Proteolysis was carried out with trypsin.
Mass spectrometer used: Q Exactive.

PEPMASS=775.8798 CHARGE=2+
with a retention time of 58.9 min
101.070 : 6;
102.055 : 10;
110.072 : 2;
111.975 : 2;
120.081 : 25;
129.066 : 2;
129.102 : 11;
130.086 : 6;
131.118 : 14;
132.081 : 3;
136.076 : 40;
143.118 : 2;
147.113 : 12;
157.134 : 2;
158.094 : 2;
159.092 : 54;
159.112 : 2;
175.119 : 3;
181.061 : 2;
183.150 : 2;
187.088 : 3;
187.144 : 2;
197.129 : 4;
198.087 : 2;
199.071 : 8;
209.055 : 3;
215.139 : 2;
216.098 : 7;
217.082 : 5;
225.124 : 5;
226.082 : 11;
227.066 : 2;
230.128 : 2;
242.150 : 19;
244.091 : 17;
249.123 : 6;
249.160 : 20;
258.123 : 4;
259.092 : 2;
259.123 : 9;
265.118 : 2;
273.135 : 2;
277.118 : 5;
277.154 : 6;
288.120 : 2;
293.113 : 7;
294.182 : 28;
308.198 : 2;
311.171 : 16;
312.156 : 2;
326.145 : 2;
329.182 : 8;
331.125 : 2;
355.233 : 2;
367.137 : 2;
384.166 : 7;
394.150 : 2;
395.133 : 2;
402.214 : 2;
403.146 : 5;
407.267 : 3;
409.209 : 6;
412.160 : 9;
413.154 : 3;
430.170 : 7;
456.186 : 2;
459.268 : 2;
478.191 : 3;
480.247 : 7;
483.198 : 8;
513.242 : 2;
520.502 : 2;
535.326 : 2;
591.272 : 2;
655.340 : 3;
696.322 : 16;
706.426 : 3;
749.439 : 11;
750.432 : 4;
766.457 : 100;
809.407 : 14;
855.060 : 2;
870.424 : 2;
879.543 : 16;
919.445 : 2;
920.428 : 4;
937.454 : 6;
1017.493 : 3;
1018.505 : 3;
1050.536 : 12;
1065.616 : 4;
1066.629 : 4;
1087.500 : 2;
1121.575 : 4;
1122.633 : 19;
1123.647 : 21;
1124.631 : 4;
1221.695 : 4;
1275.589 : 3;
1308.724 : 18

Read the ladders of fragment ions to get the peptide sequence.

The precursor at m/z 775.8798 with charge 2+ has a neutral mass of 1549.745 Da.

From the C-terminus, the y series, with water plus one proton (19.018) as its origin:
y1 147.113: +128.095 = K
y2 294.182: +147.069 = F
y3 409.209: +115.027 = D
y4 480.247: +71.038 = A
y6 696.322: +216.075 = a gap (could be D + T, or E + S, in either order)
y7 809.407: +113.085 = L/I
y8 937.454: +128.047 = Q
y9 1050.536: +113.082 = L/I
y10 1121.575: +71.039 = A
Difference between MH+ and the last y ion: 429.18 = a stretch of undetermined residues

In the b series, reading runs from the N-terminus and begins at a proton (1.007):
b2 244.091: +243.084 = a gap (could be D + Q, or E + N, or G + W, in either order)
b3 430.170: +186.079 = W

These steps get as far as <gap 243.084>WALQL<gap 216.075>ADFK, leaving the gaps open. Leu and Ile weigh the same, so both are written L.

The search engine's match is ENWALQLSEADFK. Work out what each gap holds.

243.084 = EN (calculated 243.086)
216.075 = SE (calculated 216.075)
Total: 1549.741 Da calculated, 1549.745 Da from the precursor.

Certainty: very high
Matched peaks: 159.09 is immonium W | 294.18 is y2 | 120.08 is immonium F | 244.09 is b2 | 696.32 is y6 | 809.41 is y7 | 1050.54 is y9 | 147.11 is y1 | 129.10 is y1-H2O | 226.08 is b2-H2O | 102.06 is a1 | 412.16 is b3-H2O | 483.20 is b4-H2O | 216.10 is a2 | 430.17 is b3 | 480.25 is y4 | 101.07 is immonium Q | 277.15 is y2-NH3 | 130.09 is y1-NH3 | 937.45 is y8 | 409.21 is y3 | 403.15 is int SEAD | 920.43 is y8-NH3 | 1121.58 is y10 | 288.12 is int SEA | 355.23 is int LQL | 919.45 is y8-H2O | 227.07 is b2-NH3 | 591.27 is y5-H2O
Further peaks fit a co-eluting peptide: LQSVGWIPPIVQGR, 2+, precursor 775.45. Ions: 175.12 is y1 | 242.15 is b2 | 329.18 is b3 | 459.27 is y4 | 766.46 is y7 | 879.54 is y8 | 1065.62 is y9